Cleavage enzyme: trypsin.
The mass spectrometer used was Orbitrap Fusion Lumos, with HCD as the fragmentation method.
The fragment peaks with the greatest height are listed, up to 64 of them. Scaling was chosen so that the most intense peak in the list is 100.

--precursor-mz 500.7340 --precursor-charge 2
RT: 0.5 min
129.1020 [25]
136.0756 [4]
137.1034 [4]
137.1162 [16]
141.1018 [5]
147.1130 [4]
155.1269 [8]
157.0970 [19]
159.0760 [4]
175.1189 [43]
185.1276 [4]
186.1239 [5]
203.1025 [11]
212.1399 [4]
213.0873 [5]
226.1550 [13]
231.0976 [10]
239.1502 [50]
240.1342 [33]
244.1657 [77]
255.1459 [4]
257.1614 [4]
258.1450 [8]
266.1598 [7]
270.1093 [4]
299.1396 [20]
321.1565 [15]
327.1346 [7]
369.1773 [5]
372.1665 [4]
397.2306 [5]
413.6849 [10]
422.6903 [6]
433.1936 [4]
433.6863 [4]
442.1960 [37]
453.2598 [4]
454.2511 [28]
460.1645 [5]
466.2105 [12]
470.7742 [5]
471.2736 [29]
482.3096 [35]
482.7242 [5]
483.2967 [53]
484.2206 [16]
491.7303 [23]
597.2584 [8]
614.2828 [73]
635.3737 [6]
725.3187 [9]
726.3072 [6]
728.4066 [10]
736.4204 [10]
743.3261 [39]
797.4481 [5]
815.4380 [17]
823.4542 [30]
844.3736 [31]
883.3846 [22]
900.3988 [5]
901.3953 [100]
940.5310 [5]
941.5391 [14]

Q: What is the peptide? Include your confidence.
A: VGTEC(cam)GNQK(+8)
Estimated confidence: 0.99
Next best: -

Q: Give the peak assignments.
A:
129.1020	a2
137.1162	y1-H2O
155.1269	y1
157.0970	b2
159.0760	GT internal
203.1025	TE-CO internal
213.0873	TE-H2O internal
231.0976	TE internal
240.1342	b3-H2O
258.1450	b3
266.1598	y2-NH3
369.1773	b4-H2O
372.1665	y6++
397.2306	y3
413.6849	y7-H2O++
422.6903	y7++
442.1960	y8-H2O++
454.2511	y4
460.1645	C(cam)GNQ internal
491.7303	prec-H2O++
597.2584	y5-NH3
614.2828	y5
725.3187	y6-H2O
743.3261	y6
844.3736	y7
883.3846	y8-H2O
901.3953	y8